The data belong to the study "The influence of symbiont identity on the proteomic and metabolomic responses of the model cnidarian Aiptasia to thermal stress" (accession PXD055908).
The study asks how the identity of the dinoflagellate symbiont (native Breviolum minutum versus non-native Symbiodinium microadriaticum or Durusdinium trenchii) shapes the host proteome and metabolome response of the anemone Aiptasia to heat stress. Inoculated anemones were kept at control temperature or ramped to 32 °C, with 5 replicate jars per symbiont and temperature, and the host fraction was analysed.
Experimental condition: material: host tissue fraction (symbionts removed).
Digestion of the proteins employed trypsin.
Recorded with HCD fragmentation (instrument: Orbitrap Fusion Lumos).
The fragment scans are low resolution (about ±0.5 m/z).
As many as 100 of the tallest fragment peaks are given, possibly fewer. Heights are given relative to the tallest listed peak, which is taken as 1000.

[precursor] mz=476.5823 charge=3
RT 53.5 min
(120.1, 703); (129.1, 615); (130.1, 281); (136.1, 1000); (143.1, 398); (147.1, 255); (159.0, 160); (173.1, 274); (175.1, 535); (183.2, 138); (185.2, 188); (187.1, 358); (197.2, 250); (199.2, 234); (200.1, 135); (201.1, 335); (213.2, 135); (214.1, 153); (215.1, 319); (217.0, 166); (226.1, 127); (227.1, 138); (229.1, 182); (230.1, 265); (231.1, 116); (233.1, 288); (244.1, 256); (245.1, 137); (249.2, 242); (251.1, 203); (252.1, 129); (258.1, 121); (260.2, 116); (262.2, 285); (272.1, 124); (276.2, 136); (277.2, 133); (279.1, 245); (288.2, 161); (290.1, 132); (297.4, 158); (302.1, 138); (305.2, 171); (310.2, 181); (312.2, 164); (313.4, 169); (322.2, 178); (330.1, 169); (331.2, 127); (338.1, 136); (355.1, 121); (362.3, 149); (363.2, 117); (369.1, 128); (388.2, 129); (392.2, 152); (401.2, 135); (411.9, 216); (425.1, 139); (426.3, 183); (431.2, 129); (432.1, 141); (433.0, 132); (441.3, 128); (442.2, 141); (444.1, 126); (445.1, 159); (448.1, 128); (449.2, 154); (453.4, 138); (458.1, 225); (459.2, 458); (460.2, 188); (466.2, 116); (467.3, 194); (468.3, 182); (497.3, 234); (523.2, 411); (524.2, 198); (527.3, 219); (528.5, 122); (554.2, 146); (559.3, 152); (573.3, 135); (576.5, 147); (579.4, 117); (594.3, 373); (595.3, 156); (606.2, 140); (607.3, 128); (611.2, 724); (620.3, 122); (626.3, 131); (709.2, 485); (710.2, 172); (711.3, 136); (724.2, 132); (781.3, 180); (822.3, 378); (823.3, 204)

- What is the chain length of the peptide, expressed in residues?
  It contains 12 residues.

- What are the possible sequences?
  YDITIIDAPGH(cam)R (0.85) or anything else (0.15)

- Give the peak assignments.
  {"imm Y": 136.1, "y1": 175.1, "a2": 251.1, "b2": 279.1, "y6(2+)": 355.1, "y2": 369.1, "b3": 392.2, "y7(2+)": 411.9, "b8(2+)": 453.4, "y4": 523.2, "y5": 594.3, "y5+i": 595.3, "b5": 606.2, "y6": 709.2, "y6+i": 710.2, "y7": 822.3, "y7+i": 823.3}

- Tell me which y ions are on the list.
  y1, y2, y4, y5, y6 and y7.